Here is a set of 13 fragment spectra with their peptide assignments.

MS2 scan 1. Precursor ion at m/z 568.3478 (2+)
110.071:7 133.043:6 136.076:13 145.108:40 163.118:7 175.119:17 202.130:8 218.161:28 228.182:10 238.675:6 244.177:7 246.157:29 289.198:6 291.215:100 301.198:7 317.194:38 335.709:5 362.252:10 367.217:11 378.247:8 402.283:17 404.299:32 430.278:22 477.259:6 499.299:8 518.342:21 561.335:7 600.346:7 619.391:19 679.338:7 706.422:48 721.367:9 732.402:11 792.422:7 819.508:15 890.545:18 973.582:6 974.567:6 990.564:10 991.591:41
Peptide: (itraq4)-TAISTNIK(itraq4), confident
Mass error: -3.7 ppm; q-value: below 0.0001
Fragment assignments:
mz,ion
291.22,y1
706.42,y5
145.11,whole tag
317.19,b2
404.30,y2
246.16,b1
218.16,a1
430.28,b3
518.34,y3
619.39,y4
890.55,y7
402.28,a3
819.51,y6
732.40,b6
499.30,b4-18
600.35,b5-18
289.20,a2

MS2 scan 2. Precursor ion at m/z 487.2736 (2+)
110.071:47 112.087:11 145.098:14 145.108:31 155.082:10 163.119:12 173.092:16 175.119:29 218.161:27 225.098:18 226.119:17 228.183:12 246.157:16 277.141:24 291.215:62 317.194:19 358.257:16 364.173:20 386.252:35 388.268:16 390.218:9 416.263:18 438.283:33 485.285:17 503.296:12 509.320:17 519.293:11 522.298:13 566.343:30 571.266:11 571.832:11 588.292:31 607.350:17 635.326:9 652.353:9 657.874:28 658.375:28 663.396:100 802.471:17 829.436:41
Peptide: (ac)-AK(itraq4)PC(cam)GVR, probable
Mass error: +3.1 ppm; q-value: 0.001
Fragment assignments:
mz,ion
386.25,b2
588.29,y5
145.11,whole tag
175.12,y1
358.26,a2
112.09,R-17 immonium
571.27,y5-17

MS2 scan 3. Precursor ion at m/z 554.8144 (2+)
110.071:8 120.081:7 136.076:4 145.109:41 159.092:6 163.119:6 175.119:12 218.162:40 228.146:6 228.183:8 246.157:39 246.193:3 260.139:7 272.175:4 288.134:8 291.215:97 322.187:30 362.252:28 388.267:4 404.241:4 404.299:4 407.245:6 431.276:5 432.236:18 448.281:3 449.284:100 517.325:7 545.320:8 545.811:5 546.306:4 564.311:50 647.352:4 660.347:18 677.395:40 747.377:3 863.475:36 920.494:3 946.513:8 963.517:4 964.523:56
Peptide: (itraq4)-TWLDSAK(itraq4), confident
Mass error: -2.3 ppm; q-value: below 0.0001
Fragment assignments:
mz,ion
449.28,y3
291.22,y1
564.31,y4
145.11,whole tag
677.40,y5
218.16,a1
246.16,b1
863.48,y6
362.25,y2
660.35,b4
432.24,b2
545.32,b3
517.33,a3
159.09,W immonium
545.81,prec-18^2
431.28,y3-18
404.24,a2
546.31,prec-17^2
747.38,b5

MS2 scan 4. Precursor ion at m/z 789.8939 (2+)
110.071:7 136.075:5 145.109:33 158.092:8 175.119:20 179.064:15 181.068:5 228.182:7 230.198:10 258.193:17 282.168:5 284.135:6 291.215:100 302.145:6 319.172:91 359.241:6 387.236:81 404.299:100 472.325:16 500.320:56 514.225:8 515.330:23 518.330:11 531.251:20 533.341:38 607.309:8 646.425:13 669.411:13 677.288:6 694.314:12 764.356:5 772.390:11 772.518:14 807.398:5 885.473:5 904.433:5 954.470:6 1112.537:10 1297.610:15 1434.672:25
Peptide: (itraq4)-HGQGTFIYPDGSR, confident
Mass error: +1.5 ppm; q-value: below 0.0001
Fragment assignments:
mz,ion
319.17,y3
145.11,whole tag
531.25,y5
175.12,y1
1297.61,y12
694.31,y6
772.39,b6
1112.54,y10
514.23,y5-17
158.09,y1-17
607.31,b5-18
110.07,H immonium
302.15,y3-17
954.47,y8
677.29,y6-17
885.47,b7
282.17,b1
807.40,y7
136.08,Y immonium

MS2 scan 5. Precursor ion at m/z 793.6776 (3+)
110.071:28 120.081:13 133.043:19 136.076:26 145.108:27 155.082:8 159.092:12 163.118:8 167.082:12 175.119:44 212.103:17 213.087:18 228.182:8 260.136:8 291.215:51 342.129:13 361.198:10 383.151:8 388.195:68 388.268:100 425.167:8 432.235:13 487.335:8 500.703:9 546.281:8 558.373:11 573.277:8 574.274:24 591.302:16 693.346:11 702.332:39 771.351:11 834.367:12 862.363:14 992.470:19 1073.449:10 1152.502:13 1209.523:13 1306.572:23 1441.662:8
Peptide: (itraq4)-AGDWQC(cam)PNPGC(cam)GNQNFAWR, confident
Mass error: -3.4 ppm; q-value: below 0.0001
Fragment assignments:
mz,ion
388.20,b3
175.12,y1
702.33,b5
145.11,whole tag
574.27,b4
1306.57,y11
133.04,C(cam) immonium
992.47,y8
212.10,PN internal
862.36,b6
1209.52,y10
1152.50,y9
120.08,F immonium
432.24,y3
159.09,W immonium
834.37,a6
693.35,y5
1073.45,b8
361.20,y2
546.28,a4
155.08,PG internal

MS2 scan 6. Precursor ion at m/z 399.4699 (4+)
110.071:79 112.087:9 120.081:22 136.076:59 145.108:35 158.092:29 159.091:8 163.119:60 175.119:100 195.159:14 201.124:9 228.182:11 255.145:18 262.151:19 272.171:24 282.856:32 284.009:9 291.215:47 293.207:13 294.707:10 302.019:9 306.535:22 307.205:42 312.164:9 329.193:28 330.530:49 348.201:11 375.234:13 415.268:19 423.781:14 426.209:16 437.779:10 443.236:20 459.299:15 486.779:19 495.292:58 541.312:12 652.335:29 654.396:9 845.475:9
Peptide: (itraq4)-K(itraq4)GRPFDYNGPR, probable
Mass error: -7.2 ppm; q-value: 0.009
Fragment assignments:
mz,ion
175.12,y1
136.08,Y immonium
495.29,b6^2
330.53,b6^3
307.21,b3-17^2
145.11,whole tag
158.09,y1-17
329.19,y3
272.17,y2
120.08,F immonium
443.24,y4
486.78,b6-17^2
255.15,y2-17
426.21,y4-17
437.78,b5^2
112.09,R-17 immonium
312.16,y3-17

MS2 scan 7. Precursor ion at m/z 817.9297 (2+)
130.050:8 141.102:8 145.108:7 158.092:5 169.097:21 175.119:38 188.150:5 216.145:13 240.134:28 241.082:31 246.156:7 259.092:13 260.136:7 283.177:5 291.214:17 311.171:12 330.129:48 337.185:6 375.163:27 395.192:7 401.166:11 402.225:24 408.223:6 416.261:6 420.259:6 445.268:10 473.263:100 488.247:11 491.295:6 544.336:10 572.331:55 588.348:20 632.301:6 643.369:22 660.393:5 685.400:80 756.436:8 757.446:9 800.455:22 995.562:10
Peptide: (ac)-SEAAPAAPAAAPPAEK(itraq4), confident
Mass error: +0.9 ppm; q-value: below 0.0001
Fragment assignments:
mz,ion
685.40,y5
330.13,b3
241.08,b2-18
240.13,AAP internal
588.35,y4
291.21,y1
259.09,b2
311.17,AAPA internal
401.17,b4
995.56,y9
756.44,y6
130.05,b1
145.11,whole tag
395.19,PPAE internal
491.30,y3
408.22,PAAPA internal
420.26,y2
337.19,PAAP internal

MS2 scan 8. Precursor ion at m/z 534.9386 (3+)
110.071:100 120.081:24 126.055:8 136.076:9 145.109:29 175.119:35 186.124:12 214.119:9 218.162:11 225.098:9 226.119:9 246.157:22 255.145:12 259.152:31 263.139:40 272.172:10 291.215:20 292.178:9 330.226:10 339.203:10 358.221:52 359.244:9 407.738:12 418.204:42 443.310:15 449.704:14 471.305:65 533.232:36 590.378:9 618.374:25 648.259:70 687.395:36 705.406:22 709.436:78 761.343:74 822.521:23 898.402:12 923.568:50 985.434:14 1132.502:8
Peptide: (itraq4)-NVLFSHLDDNER, confident
Mass error: +1.2 ppm; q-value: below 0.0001
Fragment assignments:
mz,ion
110.07,H immonium
761.34,y6
648.26,y5
471.31,b3
358.22,b2
418.20,y3
687.40,b5-18
533.23,y4
175.12,y1
259.15,b1
145.11,whole tag
618.37,b4
120.08,F immonium
705.41,b5
443.31,a3
985.43,y8
449.70,y7^2
898.40,y7
330.23,a2
590.38,a4
225.10,SH internal
1132.50,y9

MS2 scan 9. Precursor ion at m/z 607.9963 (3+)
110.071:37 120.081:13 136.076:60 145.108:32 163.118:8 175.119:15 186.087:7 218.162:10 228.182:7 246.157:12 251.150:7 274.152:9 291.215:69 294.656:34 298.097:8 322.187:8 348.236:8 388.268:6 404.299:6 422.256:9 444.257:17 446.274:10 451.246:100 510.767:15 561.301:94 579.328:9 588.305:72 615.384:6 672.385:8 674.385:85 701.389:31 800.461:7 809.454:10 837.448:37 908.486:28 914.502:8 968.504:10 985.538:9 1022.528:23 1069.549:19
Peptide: (itraq4)-TSLDLYANVIHC(cam)K(itraq4), confident
Mass error: -1.5 ppm; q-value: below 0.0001
Fragment assignments:
mz,ion
451.25,y2
561.30,b4
674.39,b5
588.31,y3
291.22,y1
136.08,Y immonium
110.07,H immonium
837.45,b6
294.66,y3^2
145.11,whole tag
701.39,y4
908.49,b7
1022.53,b8
246.16,b1
809.45,a6
218.16,a1
968.50,y7-17
446.27,b3
985.54,y7
298.10,HC(cam) internal
914.50,y6
251.15,IH internal
800.46,y5
186.09,AN internal

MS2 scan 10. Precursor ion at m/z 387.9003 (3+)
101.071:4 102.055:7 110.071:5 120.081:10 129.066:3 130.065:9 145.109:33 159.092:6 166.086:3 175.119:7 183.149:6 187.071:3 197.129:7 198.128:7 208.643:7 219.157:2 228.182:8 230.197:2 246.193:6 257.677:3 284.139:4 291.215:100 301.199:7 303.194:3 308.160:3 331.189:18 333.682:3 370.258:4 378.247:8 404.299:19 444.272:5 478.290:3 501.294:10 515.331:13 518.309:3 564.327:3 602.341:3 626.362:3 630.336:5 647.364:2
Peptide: (itraq4)-WLGEQLK(itraq4), confident
Mass error: -0.6 ppm; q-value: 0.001
Fragment assignments:
mz,ion
291.22,y1
145.11,whole tag
404.30,y2
331.19,b1
515.33,y3-17
501.29,b3
102.06,E immonium
159.09,W immonium
630.34,b4
444.27,b2
101.07,Q immonium
303.19,a1
602.34,a4
187.07,GE internal

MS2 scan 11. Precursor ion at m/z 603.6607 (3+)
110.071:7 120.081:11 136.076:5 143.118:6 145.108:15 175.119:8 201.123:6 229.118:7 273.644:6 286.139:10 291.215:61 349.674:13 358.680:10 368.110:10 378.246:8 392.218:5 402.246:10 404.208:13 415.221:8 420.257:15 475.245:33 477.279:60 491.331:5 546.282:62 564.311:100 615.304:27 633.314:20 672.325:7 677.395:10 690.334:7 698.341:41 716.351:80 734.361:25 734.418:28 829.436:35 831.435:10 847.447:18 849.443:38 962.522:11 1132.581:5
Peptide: (itraq4)-MQAASTLIDGLSGEK(itraq4), confident
Mass error: +0.5 ppm; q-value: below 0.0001
Fragment assignments:
mz,ion
564.31,y4
716.35,b6-18
546.28,b4
291.22,y1
477.28,y3
849.44,y7
829.44,b7-18
475.25,b3
734.42,y6
615.30,b5-18
734.36,b6
633.31,b5
847.45,b7
145.11,whole tag
420.26,y2
404.21,b2
962.52,y8
677.40,y5
831.44,y7-18
286.14,IDG internal
402.25,y2-18
229.12,ID internal
201.12,LS internal
1132.58,b10

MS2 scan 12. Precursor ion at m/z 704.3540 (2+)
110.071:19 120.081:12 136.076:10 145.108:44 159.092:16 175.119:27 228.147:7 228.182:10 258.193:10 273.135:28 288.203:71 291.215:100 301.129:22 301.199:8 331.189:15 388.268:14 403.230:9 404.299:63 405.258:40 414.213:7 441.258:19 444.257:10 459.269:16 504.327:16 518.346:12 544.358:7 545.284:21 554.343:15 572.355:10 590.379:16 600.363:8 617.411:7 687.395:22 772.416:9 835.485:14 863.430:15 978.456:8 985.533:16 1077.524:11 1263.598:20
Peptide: (itraq4)-WVDLTMDDIR, confident
Mass error: -3.6 ppm; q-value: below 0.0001
Fragment assignments:
mz,ion
288.20,y2
145.11,whole tag
175.12,y1
545.28,b3
159.09,W immonium
863.43,y7
331.19,b1
1077.52,y9
403.23,y3
978.46,y8

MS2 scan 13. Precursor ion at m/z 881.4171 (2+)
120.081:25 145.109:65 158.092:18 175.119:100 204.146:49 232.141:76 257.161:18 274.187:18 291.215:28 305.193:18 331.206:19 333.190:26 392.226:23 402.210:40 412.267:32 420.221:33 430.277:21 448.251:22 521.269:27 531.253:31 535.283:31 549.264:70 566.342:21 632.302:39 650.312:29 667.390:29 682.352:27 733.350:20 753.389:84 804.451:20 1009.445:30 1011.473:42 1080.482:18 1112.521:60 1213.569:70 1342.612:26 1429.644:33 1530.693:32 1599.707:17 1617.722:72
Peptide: (itraq4)-STSETTEEAFSSSVR, confident
Mass error: +0.6 ppm; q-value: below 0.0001
Fragment assignments:
mz,ion
175.12,y1
753.39,y7
232.14,b1
1213.57,y11
549.26,b4
145.11,whole tag
1112.52,y10
204.15,a1
1011.47,y9
402.21,b3-18
632.30,b5-18
1429.64,y13
420.22,b3
1530.69,y14
531.25,b4-18
535.28,y5
1009.45,b8
650.31,b5
521.27,a4
682.35,y6
333.19,b2
1342.61,y12
120.08,F immonium
392.23,a3
448.25,y4
733.35,b6-18
274.19,y2
257.16,y2-17
1080.48,b9
158.09,y1-17
305.19,a2

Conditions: The sample material stems from Mus musculus. Conditions of this sample: material: sperm; itraq mix: Cmtm4 knockout and wild type. Digestion was done with trypsin. Analysis was carried out on Q Exactive.